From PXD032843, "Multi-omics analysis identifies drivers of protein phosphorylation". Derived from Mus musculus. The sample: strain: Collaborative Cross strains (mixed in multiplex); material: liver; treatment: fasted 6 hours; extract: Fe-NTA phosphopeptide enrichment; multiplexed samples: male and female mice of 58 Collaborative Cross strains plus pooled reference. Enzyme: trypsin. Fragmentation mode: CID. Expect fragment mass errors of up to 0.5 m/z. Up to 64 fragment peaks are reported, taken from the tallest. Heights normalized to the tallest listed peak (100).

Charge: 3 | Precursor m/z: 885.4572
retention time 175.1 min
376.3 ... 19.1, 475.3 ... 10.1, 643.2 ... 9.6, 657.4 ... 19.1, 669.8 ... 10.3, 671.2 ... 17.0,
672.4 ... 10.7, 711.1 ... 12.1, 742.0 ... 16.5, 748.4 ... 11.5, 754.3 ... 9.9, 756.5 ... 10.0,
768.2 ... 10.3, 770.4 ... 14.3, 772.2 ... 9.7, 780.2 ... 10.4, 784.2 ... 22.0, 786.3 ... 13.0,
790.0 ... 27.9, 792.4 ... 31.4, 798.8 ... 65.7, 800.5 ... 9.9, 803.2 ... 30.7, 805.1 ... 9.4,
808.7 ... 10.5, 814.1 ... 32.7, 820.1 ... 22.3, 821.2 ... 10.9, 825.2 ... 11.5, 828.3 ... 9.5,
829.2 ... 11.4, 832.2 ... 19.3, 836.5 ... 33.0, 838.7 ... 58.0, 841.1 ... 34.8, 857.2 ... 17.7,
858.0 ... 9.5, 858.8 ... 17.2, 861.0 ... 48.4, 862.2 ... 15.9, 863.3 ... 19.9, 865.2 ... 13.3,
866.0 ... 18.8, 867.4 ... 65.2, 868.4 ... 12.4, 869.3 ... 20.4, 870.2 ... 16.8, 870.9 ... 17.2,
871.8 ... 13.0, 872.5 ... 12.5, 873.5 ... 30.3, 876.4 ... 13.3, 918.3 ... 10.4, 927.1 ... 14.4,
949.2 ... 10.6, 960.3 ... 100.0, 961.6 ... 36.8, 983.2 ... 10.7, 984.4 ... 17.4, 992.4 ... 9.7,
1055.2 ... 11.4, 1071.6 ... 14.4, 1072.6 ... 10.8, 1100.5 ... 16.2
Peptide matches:
1. (tmt)-IIEYLVPDSGPEQSLLDTS(ph)LR: toss-up, 50%
2. (tmt)-IIEYLVPDSGPEQSLLDT(ph)SLR: long shot, 20%
3. (tmt)-IIEYLVPDSGPEQS(ph)LLDTSLR: long shot, 20%
Protein match: Formimidoyltransferase-cyclodeaminase (Ftcd, Q91XD4) | Taxon: Mus musculus | Observed mass: 2653.350 Da
Peaks accounted for, taking the likeliest candidate:
376.3 ... 19.1 unassigned, 475.3 ... 10.1 unassigned, 643.2 ... 9.6 unassigned, 657.4 ... 19.1 unassigned, 669.8 ... 10.3 y11++, 671.2 ... 17.0 y5,
672.4 ... 10.7 unassigned, 711.1 ... 12.1 unassigned, 742.0 ... 16.5 y13++, 748.4 ... 11.5 b4, 754.3 ... 9.9 unassigned, 756.5 ... 10.0 unassigned,
768.2 ... 10.3 unassigned, 770.4 ... 14.3 unassigned, 772.2 ... 9.7 unassigned, 780.2 ... 10.4 unassigned, 784.2 ... 22.0 y6, 786.3 ... 13.0 unassigned,
790.0 ... 27.9 unassigned, 792.4 ... 31.4 unassigned, 798.8 ... 65.7 unassigned, 800.5 ... 9.9 unassigned, 803.2 ... 30.7 unassigned, 805.1 ... 9.4 unassigned,
808.7 ... 10.5 unassigned, 814.1 ... 32.7 unassigned, 820.1 ... 22.3 unassigned, 821.2 ... 10.9 unassigned, 825.2 ... 11.5 unassigned, 828.3 ... 9.5 unassigned,
829.2 ... 11.4 unassigned, 832.2 ... 19.3 unassigned, 836.5 ... 33.0 unassigned, 838.7 ... 58.0 unassigned, 841.1 ... 34.8 unassigned, 857.2 ... 17.7 unassigned,
858.0 ... 9.5 unassigned, 858.8 ... 17.2 unassigned, 861.0 ... 48.4 unassigned, 862.2 ... 15.9 unassigned, 863.3 ... 19.9 unassigned, 865.2 ... 13.3 unassigned,
866.0 ... 18.8 unassigned, 867.4 ... 65.2 unassigned, 868.4 ... 12.4 unassigned, 869.3 ... 20.4 unassigned, 870.2 ... 16.8 unassigned, 870.9 ... 17.2 unassigned,
871.8 ... 13.0 unassigned, 872.5 ... 12.5 unassigned, 873.5 ... 30.3 unassigned, 876.4 ... 13.3 unassigned, 918.3 ... 10.4 unassigned, 927.1 ... 14.4 unassigned,
949.2 ... 10.6 unassigned, 960.3 ... 100.0 b6, 961.6 ... 36.8 unassigned, 983.2 ... 10.7 unassigned, 984.4 ... 17.4 y8, 992.4 ... 9.7 b16++,
1055.2 ... 11.4 unassigned, 1071.6 ... 14.4 unassigned, 1072.6 ... 10.8 unassigned, 1100.5 ... 16.2 b18++ or y19++